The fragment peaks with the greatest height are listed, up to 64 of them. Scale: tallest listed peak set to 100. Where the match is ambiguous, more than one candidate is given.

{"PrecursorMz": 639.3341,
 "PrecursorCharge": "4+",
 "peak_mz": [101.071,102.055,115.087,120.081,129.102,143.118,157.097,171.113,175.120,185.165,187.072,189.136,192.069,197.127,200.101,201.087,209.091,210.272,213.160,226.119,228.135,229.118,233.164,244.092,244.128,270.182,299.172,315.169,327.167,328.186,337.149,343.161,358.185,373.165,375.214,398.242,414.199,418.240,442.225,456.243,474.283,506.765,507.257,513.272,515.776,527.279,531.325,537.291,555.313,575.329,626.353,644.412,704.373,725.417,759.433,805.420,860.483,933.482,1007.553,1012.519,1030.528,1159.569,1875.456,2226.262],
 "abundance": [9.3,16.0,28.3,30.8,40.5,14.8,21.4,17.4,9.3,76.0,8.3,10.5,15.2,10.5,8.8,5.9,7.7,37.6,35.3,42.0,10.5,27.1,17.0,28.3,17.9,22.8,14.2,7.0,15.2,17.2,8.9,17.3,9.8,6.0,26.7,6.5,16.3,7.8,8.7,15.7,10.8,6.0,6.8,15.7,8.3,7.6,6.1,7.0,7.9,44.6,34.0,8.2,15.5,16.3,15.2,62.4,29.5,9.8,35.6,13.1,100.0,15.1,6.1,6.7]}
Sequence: VLDGAVAVLDAQSGVEPQTETVWR(+14.02)
ID confidence: 85%
Lower-ranked matches: other (15%)
Modifications: methylation on R24
Molecular formula: C112H180N30O38
Error: -0.1 ppm
Matched intensity: 71%
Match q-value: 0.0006
Taxon: Bacillus subtilis
Precursor neutral mass: 2553.307 Da
Explained peaks: immonium Q = 101.071 | immonium E = 102.055 | internal-GV-CO = 129.102 | internal-AV-CO = 143.118 | internal-GV = 157.097 | internal-AV = 171.113 | a2+ = 185.165 | internal-DA = 187.072 | y1+ = 189.136 | internal-AQ = 200.101 | b2+ = 213.160 | internal-PQ = 226.119 | internal-GAV = 228.135 | internal-LD = 229.118 | internal-DGA = 244.092 | internal-SGV = 244.128 | internal-VAV = 270.182 | internal-GAVA = 299.172 | internal-PQT = 327.167 | b3+ = 328.186 | internal-DGAV = 343.161 | y2-NH3+ = 358.185 | y2+ = 375.214 | b5+ = 456.243 | y3+ = 474.283 | y8-H2O++ = 506.765 | y8-NH3++ = 507.257 | y8++ = 515.776 | b6+ = 555.313 | y4+ = 575.329 | b7+ = 626.353 | y5+ = 704.373 | b8+ = 725.417 | y6+ = 805.420 | y7+ = 933.482 | y8-H2O+ = 1012.519 | y8+ = 1030.528 | y9+ = 1159.569

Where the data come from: Sample species: Bacillus subtilis subsp. subtilis str. 168. The peptides result from digestion with trypsin. Measurements were performed with Q Exactive as the instrument.